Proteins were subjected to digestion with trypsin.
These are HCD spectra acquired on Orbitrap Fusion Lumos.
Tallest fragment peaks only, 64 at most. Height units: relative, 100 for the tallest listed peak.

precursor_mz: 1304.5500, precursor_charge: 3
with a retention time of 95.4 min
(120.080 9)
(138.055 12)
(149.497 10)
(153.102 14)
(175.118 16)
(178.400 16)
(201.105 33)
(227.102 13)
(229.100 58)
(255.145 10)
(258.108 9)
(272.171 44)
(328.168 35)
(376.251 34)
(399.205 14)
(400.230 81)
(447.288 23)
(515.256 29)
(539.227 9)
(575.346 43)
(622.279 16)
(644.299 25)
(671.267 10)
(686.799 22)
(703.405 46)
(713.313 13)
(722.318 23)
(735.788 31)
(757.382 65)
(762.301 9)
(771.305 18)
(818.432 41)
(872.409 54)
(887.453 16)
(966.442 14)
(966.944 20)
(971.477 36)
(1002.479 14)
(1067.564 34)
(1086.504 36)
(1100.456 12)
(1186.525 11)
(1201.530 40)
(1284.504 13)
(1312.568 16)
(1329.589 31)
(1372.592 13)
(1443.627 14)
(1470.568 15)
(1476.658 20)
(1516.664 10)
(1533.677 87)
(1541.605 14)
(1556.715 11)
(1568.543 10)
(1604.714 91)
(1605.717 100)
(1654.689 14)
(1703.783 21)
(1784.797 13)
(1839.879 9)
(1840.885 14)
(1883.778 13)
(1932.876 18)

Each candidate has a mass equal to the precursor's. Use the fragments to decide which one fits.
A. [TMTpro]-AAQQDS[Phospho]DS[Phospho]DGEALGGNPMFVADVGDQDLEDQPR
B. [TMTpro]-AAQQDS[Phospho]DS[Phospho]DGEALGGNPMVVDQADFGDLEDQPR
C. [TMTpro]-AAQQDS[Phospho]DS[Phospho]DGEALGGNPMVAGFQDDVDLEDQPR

Answer: C, [TMTpro]-AAQQDS[Phospho]DS[Phospho]DGEALGGNPMVAGFQDDVDLEDQPR.

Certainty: almost certain, 99%
Ions assigned:
120.080,F immonium
175.118,y1
201.105,internal PM-CO
229.100,internal PM
255.145,y2-NH3
258.108,internal GEA
272.171,y2
328.168,internal PMV
376.251,b1
399.205,internal PMVA
400.230,y3
447.288,b2
515.256,y4
575.346,b3
644.299,y5
703.405,b4
757.382,y6
818.432,b5
872.409,y7
887.453,b6-H3PO4
966.442,y17^2
966.944,y17^2 M+1
971.477,y8
1002.479,b7-H3PO4
1086.504,y9
1100.456,b7
1201.530,y10
1284.504,b9-H3PO4
1312.568,y11-NH3
1329.589,y11
1470.568,b11-H3PO4
1476.658,y12
1516.664,y13-NH3
1533.677,y13
1541.605,b12-H3PO4
1568.543,b11
1604.714,y14
1605.717,y14 M+1
1654.689,b13-H3PO4
1703.783,y15